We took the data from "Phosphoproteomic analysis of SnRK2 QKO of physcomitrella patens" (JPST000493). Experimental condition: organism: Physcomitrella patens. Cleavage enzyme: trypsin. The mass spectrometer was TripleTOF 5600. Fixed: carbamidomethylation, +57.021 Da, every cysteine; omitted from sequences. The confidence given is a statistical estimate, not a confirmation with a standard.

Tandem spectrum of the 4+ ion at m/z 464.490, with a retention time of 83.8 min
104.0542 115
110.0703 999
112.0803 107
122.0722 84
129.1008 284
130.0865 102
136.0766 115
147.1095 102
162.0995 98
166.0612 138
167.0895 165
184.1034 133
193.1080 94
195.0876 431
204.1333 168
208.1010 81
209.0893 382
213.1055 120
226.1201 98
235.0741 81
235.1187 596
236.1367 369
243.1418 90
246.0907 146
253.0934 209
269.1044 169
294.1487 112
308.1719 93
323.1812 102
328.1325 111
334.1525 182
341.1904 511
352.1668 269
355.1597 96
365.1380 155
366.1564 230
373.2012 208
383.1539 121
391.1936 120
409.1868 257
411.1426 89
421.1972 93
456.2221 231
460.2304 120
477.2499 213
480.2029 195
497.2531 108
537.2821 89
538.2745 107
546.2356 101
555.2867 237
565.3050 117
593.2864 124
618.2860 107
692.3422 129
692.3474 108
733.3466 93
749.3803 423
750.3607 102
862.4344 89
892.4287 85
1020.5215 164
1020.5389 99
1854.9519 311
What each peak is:
204.1333: y2 +GK
341.1904: y3 +H
456.2221: y4 +D
555.2867: y5 +V
692.3474: y6 +H
749.3803: y7 +G
1020.5215: y10 +GTI
460.2304: y13^3 +MNI
538.2745: y15^3 +PH
243.1418: b2 +NK
477.2499: b4 +PH
892.4287: b8
497.2531: b9^2 +T
129.1008: y1-H2O
130.0865: y1-NH3
323.1812: y3-H2O
537.2821: y5-H2O
862.4344: y16-NH3^2
226.1201: b2-NH3
308.1719: IGH internal
366.1564: PHM internal
480.2029: PHMN internal
593.2864: PHMNI internal
104.0542: imm(M)
110.0703: imm(H)
Proposed sequence: NKPHMNIGTIGHVDHGK (confidence 0.99)
Elemental formula: C79H127N27O23S
Monoisotopic mass: 1853.9319 Da
Intensity explained: 44%
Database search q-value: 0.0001
Precursor neutral mass: 1853.931 Da
Stretches of unproven order: N1-K2, P3-H4, M5-I7, G16-K17